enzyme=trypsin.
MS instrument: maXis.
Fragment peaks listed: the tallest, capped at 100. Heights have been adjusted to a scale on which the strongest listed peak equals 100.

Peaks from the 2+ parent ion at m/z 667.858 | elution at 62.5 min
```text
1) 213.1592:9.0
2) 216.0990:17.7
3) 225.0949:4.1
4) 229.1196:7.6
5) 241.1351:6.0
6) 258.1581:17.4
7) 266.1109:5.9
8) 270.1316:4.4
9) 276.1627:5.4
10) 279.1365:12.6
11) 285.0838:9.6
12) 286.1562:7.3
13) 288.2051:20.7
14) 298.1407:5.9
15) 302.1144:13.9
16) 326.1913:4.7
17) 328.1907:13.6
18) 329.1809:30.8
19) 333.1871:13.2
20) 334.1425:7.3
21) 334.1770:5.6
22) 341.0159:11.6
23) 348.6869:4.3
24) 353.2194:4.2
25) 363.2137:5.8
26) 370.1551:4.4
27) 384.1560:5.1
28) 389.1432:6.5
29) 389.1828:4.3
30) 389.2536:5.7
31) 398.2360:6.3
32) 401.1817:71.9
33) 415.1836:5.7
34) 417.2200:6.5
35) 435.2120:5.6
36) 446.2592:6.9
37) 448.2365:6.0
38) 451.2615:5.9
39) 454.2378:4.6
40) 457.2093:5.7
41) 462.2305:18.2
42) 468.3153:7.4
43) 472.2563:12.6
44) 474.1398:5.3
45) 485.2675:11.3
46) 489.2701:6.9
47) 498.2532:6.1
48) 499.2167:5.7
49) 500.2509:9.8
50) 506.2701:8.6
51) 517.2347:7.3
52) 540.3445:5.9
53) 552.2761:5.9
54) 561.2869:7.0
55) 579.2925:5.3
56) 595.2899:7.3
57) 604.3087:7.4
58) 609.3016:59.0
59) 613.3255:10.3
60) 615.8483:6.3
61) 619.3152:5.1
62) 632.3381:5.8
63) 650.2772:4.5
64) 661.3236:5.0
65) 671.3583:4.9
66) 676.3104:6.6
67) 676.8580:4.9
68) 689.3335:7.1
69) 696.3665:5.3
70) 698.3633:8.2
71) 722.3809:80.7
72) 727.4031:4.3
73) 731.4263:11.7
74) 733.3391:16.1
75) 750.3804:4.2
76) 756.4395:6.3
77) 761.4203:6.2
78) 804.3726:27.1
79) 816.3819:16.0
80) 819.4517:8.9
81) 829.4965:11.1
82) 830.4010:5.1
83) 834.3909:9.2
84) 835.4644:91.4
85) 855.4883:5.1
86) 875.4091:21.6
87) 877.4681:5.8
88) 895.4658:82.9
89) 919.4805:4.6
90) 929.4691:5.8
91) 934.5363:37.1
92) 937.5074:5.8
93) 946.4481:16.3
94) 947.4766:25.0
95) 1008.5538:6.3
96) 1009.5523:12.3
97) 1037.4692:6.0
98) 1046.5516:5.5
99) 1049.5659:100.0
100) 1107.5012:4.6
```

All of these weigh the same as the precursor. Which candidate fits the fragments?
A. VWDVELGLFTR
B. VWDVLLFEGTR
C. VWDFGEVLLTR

B.

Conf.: 0.99
Explained peaks: {"1049.57": "y9", "835.46": "y7", "722.38": "y6", "401.18": "b3", "609.30": "y5", "934.54": "y8", "462.23": "y4", "258.16": "a2", "302.11": "internal WD", "333.19": "y3", "472.26": "a4", "613.33": "b5", "500.25": "b4", "213.16": "internal VL", "286.16": "b2", "334.14": "internal FEG", "276.16": "y2", "855.49": "b7-H2O"}